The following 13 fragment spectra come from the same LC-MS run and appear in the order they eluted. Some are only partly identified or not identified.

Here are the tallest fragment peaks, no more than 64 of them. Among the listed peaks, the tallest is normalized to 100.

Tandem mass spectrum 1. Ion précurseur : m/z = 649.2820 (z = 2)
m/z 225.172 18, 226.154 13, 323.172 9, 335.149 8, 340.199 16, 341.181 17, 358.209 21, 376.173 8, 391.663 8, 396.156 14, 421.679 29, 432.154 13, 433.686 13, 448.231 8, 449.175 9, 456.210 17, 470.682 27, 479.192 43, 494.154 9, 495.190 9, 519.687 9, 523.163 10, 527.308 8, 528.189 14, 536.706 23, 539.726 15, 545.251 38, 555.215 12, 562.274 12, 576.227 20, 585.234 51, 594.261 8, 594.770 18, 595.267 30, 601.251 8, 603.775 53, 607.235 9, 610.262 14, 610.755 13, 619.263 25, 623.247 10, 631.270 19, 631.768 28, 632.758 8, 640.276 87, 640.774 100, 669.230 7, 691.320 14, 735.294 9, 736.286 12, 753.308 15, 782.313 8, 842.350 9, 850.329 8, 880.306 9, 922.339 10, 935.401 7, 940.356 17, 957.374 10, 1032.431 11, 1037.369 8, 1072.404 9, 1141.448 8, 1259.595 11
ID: no peptide assigned
Observed mass: 1296.549 Da

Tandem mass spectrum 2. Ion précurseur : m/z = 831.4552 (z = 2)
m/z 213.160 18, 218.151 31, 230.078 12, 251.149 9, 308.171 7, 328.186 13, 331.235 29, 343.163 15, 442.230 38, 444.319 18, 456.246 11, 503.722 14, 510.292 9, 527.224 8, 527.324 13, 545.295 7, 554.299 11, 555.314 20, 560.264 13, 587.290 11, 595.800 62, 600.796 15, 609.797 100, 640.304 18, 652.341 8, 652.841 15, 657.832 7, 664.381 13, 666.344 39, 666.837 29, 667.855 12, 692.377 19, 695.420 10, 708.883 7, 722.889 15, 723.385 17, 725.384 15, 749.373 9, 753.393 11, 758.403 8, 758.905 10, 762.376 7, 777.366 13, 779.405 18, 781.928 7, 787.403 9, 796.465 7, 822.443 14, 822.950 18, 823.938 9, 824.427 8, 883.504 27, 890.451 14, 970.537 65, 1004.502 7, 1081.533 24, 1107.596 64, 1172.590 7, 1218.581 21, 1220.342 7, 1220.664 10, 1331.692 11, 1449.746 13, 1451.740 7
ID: VIN(deam)NLHSSTGGHLIAK
Est. probability: 0.95
Modifications: deamidation on N3
Calculated monoisotopic mass: 1660.8897 Da
Bonds covered: 14 of 15
Source protein: Apolipophorin isoform X1 (LOC113521068, A0A6J1X726)
Observed mass: 1660.896 Da
Order taken from the database: none
Peak identities:
609.797,b12(2+)
970.537,y10
1107.596,y11
666.344,b13(2+)
442.230,b4
218.151,y2
331.235,y3
883.504,y9
1081.533,b11
1218.581,b12
555.314,b5
692.377,b6
822.950,precursor-NH3(2+)
779.405,b7
444.319,y4
213.160,b2
723.385,b14(2+)+i
600.796,b12-H2O(2+)
343.163,internal IN(deam)N
725.384,y14(2+)
722.889,b14(2+)
822.443,precursor-H2O(2+)
328.186,b3
527.324,a5
664.381,a6
1449.746,y14
667.855,y13(2+)
230.078,internal N(deam)N
1331.692,b13
554.299,y11(2+)
456.246,internal IN(deam)NL
758.905,b15(2+)+i
695.420,y7
1220.664,y12
251.149,internal LH
758.403,b15(2+)
796.465,y8
308.171,internal GHL
762.376,b7-NH3
545.295,y11-H2O(2+)
781.928,y15(2+)
657.832,b13-NH3(2+)

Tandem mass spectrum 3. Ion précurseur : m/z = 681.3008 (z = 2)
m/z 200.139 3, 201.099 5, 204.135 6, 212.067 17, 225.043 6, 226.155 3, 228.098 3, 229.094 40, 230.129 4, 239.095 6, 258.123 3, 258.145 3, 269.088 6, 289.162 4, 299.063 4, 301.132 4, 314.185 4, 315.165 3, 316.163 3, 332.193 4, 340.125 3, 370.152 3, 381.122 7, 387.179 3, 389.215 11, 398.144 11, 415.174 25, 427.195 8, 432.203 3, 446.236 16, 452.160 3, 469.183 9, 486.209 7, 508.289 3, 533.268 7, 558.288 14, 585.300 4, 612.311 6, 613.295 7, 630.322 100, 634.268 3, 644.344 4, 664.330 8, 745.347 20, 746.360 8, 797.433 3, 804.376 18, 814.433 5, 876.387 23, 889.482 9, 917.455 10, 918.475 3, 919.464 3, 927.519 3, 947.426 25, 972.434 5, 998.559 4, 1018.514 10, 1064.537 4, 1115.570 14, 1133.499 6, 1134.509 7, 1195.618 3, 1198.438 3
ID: no peptide assigned
Observed mass: 1360.587 Da

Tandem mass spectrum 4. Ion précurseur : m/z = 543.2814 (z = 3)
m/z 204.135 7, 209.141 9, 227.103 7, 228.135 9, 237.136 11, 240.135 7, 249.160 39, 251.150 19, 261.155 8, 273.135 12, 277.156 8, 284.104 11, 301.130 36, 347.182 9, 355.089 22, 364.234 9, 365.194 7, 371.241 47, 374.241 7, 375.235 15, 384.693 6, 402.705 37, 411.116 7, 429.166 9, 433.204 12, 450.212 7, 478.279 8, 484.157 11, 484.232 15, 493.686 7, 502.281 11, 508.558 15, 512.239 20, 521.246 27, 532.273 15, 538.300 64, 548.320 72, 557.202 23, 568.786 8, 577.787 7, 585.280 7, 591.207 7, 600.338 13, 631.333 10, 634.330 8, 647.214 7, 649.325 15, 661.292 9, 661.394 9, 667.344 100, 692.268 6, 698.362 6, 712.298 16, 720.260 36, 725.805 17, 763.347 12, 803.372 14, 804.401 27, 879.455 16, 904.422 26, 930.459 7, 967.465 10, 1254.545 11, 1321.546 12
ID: no peptide assigned
Observed mass: 1626.822 Da

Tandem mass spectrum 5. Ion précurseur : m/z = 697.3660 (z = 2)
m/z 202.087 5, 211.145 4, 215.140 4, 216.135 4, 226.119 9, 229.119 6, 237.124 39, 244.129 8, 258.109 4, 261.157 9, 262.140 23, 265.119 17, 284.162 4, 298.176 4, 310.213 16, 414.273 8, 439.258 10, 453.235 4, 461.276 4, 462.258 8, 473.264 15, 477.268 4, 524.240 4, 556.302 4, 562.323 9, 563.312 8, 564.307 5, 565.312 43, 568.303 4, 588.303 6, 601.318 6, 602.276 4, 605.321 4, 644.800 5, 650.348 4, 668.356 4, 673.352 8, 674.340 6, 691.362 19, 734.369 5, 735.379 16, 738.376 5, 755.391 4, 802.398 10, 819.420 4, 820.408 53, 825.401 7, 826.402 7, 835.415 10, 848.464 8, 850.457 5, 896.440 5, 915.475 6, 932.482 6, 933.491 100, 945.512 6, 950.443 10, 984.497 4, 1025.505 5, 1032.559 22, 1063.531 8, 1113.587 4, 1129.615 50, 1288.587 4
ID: YTPVIEQTSLN(deam)K
Est. probability: 0.90
Modifications: deamidation on N11
Calculated monoisotopic mass: 1392.7137 Da
Bonds covered: 8 of 11
Source protein: Juvenile hormone-binding protein-like (LOC113509632, A0A6J1W7P3)
Observed mass: 1392.717 Da
Order taken from the database: Y1-T2, S9-L10, N11-K12
Peak identities:
933.491,y8
820.408,y7
1129.615,y10
565.312,y10(2+)
237.124,a2
262.140,y2
1032.559,y9
691.362,y6
265.119,b2
310.213,internal PVI
439.258,internal PVIE
802.398,y7-H2O
462.258,y4
673.352,y6-H2O
244.129,y2-H2O
563.312,y5
932.482,b8
915.475,y8-H2O
229.119,internal LN(deam)
674.340,y6-NH3
298.176,internal TPV
258.109,internal EQ

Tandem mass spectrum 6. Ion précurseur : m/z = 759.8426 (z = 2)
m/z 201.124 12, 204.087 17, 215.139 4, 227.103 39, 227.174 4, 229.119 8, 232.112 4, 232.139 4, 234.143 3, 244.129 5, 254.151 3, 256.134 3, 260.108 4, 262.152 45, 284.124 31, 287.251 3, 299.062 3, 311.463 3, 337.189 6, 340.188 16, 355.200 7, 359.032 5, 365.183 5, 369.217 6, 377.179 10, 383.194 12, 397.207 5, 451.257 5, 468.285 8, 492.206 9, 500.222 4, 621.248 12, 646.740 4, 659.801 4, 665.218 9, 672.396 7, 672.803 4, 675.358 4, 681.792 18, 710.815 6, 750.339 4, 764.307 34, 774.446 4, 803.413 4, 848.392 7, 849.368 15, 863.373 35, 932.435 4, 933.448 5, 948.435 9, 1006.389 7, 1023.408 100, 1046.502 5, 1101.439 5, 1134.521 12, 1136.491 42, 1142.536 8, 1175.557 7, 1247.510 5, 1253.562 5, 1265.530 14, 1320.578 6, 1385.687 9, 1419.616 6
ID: VGPEIC(cam)VE(me)EDDSR
Est. probability: 0.90
Modifications: carbamidomethylation on C6 and methylation on E8
Calculated monoisotopic mass: 1517.6668 Da
Bonds covered: 11 of 12
Source protein: Apolipophorin isoform X1 (LOC113521068, A0A6J1X726)
Observed mass: 1517.671 Da
Order taken from the database: S12-R13
Peak identities:
1023.408,y8
262.152,y2
1136.491,y9
227.103,internal PE
863.373,y7
764.307,y6
284.124,internal GPE
681.792,y11(2+)
340.188,internal PEI
1265.530,y10
621.248,y5
383.194,b4
377.179,y3
492.206,y4
1006.389,y8-NH3
355.200,a4
1419.616,y12
365.183,b4-H2O
1247.510,y10-H2O
397.207,internal GPEI
232.112,internal C(cam)V-CO
260.108,internal C(cam)V
500.222,internal PEIC(cam)
254.151,b3

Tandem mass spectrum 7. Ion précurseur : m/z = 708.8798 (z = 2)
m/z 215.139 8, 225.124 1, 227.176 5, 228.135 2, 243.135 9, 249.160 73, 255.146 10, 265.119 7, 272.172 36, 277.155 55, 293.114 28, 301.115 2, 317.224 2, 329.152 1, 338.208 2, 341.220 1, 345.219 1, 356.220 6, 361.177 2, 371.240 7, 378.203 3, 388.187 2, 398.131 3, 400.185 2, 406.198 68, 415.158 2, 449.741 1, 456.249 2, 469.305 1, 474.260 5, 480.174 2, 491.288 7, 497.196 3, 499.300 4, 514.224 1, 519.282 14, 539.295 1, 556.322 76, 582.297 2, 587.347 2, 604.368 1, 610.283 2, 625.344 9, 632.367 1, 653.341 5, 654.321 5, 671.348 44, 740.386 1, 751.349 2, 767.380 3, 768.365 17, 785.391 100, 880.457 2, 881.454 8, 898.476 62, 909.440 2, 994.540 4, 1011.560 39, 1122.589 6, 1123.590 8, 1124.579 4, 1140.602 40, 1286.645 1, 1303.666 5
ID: IYELLNN(deam)GQVPR
Est. probability: 0.99
Modifications: deamidation on N7
Calculated monoisotopic mass: 1415.7409 Da
Bonds covered: 10 of 11
Source protein: Arylphorin-like (LOC113516215, A0ABM3N0F0)
Observed mass: 1415.745 Da
Order taken from the database: P11-R12
Peak identities:
785.391,y7
556.322,y5
249.160,a2
406.198,b3
898.476,y8
277.155,b2
671.348,y6
1140.602,y10
1011.560,y9
272.172,y2
293.114,internal YE
768.365,y7-NH3
519.282,b4
255.146,y2-NH3
243.135,internal EL
1123.590,y10-H2O+i
881.454,y8-NH3
215.139,internal EL-CO
491.288,a4
265.119,internal YE-CO
371.240,y3
1122.589,y10-H2O
356.220,internal ELL
1303.666,y11
654.321,y6-NH3
227.176,internal LL
994.540,y9-NH3
499.300,y4
378.203,a3
301.115,internal N(deam)GQ
338.208,internal ELL-H2O
415.158,internal NN(deam)GQ
388.187,b3-H2O
228.135,internal LN
456.249,internal LLNN(deam)
400.185,internal LNN(deam)G
604.368,a5
632.367,b5
341.220,internal LLN
539.295,y5-NH3
449.741,y8(2+)
225.124,internal EL-H2O
1286.645,y11-NH3

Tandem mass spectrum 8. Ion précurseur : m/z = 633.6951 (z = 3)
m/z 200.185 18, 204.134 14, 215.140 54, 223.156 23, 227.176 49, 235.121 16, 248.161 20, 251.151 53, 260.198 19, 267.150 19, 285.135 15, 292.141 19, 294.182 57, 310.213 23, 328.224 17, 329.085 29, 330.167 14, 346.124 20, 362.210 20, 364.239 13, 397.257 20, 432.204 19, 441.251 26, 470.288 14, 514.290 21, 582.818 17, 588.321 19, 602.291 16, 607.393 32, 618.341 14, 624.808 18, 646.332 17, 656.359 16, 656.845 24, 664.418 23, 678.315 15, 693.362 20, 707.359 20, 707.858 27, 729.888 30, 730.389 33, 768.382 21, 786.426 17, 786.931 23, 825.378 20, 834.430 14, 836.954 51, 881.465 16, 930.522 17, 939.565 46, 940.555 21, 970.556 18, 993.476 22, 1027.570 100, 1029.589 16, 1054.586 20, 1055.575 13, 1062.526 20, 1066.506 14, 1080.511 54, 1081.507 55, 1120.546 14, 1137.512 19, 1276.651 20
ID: LLTLFFHPH(cam)EPIHIK
Est. probability: 0.40
Other possibilities: LLTLFFHPHE(cam)PIHIK [0.25]
Observed mass: 1898.063 Da
Peak identities (best match):
1027.570,y8
836.954,y13(2+)
227.176,b2
730.389,y11(2+)+i
607.393,y5
729.888,y11(2+)
786.931,y12(2+)+i
310.213,b3-H2O
514.290,y8(2+)
768.382,internal PH(cam)EPIH
397.257,y3
362.210,internal TLF
432.204,internal FFH
260.198,y2
786.426,y12(2+)
930.522,y7
582.818,y9(2+)
328.224,b3
656.359,y10(2+)

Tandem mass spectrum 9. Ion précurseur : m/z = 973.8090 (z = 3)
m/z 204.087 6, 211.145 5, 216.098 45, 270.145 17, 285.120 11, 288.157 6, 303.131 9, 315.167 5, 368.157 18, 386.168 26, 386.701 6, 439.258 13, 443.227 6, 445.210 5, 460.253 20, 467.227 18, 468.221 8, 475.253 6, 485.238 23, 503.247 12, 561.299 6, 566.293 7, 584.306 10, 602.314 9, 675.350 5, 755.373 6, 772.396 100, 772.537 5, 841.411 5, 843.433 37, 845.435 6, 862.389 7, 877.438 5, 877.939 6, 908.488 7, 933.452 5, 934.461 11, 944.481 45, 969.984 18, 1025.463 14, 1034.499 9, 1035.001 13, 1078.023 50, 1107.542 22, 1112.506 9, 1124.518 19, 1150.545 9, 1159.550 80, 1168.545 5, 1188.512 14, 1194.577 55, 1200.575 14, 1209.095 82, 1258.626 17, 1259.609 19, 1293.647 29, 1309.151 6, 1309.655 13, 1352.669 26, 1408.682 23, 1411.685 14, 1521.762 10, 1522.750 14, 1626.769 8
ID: none found
Observed mass: 2918.405 Da

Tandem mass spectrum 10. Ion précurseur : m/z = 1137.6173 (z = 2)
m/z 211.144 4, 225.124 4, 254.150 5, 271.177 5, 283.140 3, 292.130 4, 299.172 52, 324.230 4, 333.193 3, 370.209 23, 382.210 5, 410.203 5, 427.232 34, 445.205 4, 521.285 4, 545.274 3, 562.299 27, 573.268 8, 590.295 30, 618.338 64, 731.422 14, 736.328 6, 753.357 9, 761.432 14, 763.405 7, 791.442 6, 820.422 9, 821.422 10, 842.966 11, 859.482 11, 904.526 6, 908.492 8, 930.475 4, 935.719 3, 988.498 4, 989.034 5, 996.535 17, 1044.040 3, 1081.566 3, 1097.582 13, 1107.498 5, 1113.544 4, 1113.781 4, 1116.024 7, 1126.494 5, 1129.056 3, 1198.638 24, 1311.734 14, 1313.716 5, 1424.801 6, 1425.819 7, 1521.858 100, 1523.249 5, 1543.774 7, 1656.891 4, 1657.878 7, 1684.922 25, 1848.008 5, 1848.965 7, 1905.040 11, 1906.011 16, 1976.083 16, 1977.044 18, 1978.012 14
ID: (cam)-LQAGYYPLLTTHQIPFAQR
Est. probability: 0.35
Observed mass: 2273.220 Da
Peak identities:
1521.858,y13
618.338,y5
299.172,b2
427.232,b4
590.295,b5
562.299,a5
1684.922,y14
1198.638,y10
370.209,b3
996.535,y8
761.432,y13(2+)
731.422,y6
1311.734,y11
1097.582,y9
842.966,y14(2+)
859.482,y7
753.357,b6
820.422,b14-NH3(2+)
573.268,b5-NH3
763.405,b13-H2O(2+)
1424.801,y12
736.328,b6-NH3
271.177,a2
410.203,b4-NH3
1656.891,b14
292.130,internal AGY
521.285,y4
211.144,internal PL
324.230,internal PLL
1044.040,y18-NH3(2+)

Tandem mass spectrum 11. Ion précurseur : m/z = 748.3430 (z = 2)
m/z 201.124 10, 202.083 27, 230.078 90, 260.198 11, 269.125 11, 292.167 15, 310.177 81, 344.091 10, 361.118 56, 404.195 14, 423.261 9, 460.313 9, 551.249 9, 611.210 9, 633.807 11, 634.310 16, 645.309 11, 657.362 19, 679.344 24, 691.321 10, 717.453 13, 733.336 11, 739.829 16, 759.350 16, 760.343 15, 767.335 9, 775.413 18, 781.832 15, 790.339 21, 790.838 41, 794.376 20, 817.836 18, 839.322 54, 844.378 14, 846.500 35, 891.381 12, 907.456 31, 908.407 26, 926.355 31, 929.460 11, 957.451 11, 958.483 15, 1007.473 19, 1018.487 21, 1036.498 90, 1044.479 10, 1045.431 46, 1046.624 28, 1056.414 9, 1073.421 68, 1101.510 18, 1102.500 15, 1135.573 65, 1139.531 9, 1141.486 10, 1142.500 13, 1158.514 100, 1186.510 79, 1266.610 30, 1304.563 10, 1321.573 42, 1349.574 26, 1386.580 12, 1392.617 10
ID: NDMVEIDSFLYK + a sodium ion in place of a proton (+21.982 Da) (site open)
Est. probability: 0.90
Source protein: Basic juvenile hormone-suppressible protein 1 (LOC113509921, A0A6J1WF64)
Observed mass: 1494.671 Da
Peak identities:
1158.514,a10
230.078,b2
1036.498,y8
310.177,y2
1186.510,b10
1073.421,b9
1135.573,y9
361.118,b3
839.322,b7
1045.431,a9
1321.573,a11
907.456,y7
926.355,b8
1266.610,y10
202.083,a2
1349.574,b11
1018.487,y8-H2O
794.376,y6
657.362,y5
739.829,precursor-NH3(2+)
634.310,y10(2+)+i
292.167,y2-H2O
633.807,y10(2+)
344.091,b3-NH3
691.321,y11(2+)
423.261,y3

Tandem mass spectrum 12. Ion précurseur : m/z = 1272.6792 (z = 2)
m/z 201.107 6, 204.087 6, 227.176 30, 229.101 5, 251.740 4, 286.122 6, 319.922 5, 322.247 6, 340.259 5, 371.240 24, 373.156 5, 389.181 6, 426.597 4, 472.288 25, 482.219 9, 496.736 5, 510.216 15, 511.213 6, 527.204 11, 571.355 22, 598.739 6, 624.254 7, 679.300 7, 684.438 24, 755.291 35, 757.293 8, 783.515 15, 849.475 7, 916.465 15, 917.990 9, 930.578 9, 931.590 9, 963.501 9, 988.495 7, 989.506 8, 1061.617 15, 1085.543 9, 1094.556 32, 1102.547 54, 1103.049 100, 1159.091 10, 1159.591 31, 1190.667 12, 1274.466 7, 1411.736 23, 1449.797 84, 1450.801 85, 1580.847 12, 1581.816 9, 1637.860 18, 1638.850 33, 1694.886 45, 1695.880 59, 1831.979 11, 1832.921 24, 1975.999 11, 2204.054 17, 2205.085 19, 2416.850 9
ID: LLLPMGSHGGMPYQMFVIVTPVR isolated at M+1
Est. probability: 0.99
Modifications: none
Calculated monoisotopic mass: 2542.3262 Da
Bonds covered: 15 of 22
Observed mass: 2543.344 Da (M+1 peak)
Order taken from the database: P4-M5, G6-S7, P12-Q14, P21-R23
Peak identities:
1103.049,y20(2+)+i
1450.801,y12+i
1449.797,y12
1695.880,y15+i
1102.547,y20(2+)
1694.886,y15
1638.850,y14+i
1094.556,b11
1159.591,y21(2+)+i
227.176,b2
472.288,y4
684.438,y6
371.240,y3
571.355,y5
1637.860,y14
2204.054,y20
1061.617,y9
783.515,y7
916.465,y16(2+)
510.216,internal PMGSH
1580.847,y13
1975.999,y18
1159.091,y21(2+)
930.578,y8
963.501,b10
988.495,y18(2+)
849.475,b8
389.181,internal PYQ
286.122,internal PMG
201.107,internal PM-CO
322.247,b3-H2O
373.156,internal PMGS
229.101,internal PM
340.259,b3

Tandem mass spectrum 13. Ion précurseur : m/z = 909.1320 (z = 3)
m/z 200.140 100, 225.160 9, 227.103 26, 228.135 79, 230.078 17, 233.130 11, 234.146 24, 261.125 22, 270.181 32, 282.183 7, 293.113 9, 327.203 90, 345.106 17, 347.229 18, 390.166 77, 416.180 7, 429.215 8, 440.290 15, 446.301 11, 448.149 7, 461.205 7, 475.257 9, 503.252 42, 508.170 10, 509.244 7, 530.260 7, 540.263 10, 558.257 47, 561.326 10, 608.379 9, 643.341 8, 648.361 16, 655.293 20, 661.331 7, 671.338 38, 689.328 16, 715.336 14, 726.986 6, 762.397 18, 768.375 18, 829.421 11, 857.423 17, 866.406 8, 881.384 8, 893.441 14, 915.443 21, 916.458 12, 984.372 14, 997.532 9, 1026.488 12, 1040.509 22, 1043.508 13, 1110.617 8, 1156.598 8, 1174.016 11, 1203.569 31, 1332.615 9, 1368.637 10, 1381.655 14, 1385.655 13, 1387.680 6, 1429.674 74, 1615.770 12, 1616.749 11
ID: (cam)-GIVLPAPYEIWPEYFMNSDVLSK
Est. probability: 0.75
Observed mass: 2724.374 Da
Peak identities:
200.140,a2
327.203,b3
228.135,b2
390.166,internal PYE
1429.674,y12
558.257,internal PAPYE
503.252,internal PYEI
671.338,internal PAPYEI
1203.569,y10
227.103,internal PE
234.146,y2
1040.509,y9
261.125,internal PY
347.229,y3
762.397,y7
648.361,y6
689.328,internal PYEIW
440.290,b4
893.441,y8
715.336,y12(2+)
1615.770,y13
446.301,y4
233.130,internal PY-CO
561.326,y5
1332.615,y11
997.532,b9
293.113,internal YE
608.379,b6
1110.617,b10
429.215,internal EIW
416.180,internal NSDV
282.183,internal LPA
448.149,internal MNSD
461.205,internal APYE

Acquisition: Origin (species): Galleria mellonella. The study asks whether wax worm (Galleria mellonella larva) saliva and its enzymes oxidize and depolymerize polyethylene. Saliva proteins were profiled by shotgun proteomics, and fractions from size exclusion and ion exchange chromatography were analysed to narrow down candidate oxidases. The protease here was trypsin. Tandem mass spectra were obtained on Q Exactive HF.